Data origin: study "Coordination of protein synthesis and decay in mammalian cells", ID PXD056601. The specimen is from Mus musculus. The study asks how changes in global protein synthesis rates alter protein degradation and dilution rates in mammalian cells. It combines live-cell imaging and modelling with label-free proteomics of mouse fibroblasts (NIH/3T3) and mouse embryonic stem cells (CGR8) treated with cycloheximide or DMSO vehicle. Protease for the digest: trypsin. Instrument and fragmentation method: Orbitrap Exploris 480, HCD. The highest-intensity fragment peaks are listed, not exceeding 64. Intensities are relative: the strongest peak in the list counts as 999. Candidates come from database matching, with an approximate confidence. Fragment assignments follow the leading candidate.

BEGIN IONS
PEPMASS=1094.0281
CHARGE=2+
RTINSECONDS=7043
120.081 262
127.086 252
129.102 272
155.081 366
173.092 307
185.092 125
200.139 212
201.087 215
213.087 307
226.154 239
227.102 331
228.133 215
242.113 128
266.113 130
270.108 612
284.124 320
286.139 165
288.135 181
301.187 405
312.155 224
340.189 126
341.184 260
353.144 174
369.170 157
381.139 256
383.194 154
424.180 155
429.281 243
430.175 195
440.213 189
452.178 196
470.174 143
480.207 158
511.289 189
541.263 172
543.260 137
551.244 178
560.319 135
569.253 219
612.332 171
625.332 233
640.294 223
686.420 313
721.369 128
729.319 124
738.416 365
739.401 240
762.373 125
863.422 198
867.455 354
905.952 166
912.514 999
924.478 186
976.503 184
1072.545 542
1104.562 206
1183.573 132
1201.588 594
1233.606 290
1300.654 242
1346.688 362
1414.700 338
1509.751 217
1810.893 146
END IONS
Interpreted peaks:
| m/z | ion |
|---|---|
| 560.319 | y4 |
| 762.373 | y6 |
| 863.422 | y7 |
| 976.503 | y8 |
| 1104.562 | y9 |
| 1233.606 | y10 |
| 1346.688 | y11 |
| 1509.751 | y12 |
| 129.102 | y1-H2O |
| 288.135 | b3-H2O |
| 120.081 | F immonium |
Proposed peptide: GTFADWYLEQLTSDREQK - 0.90
Calculated monoisotopic mass: 2186.0280 Da
Matched intensity: 15%
Backbone bonds with an ion: 8 of 17
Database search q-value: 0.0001
Species: Mus musculus
Order taken from the database: G1-W6, S13-D14, R15-K18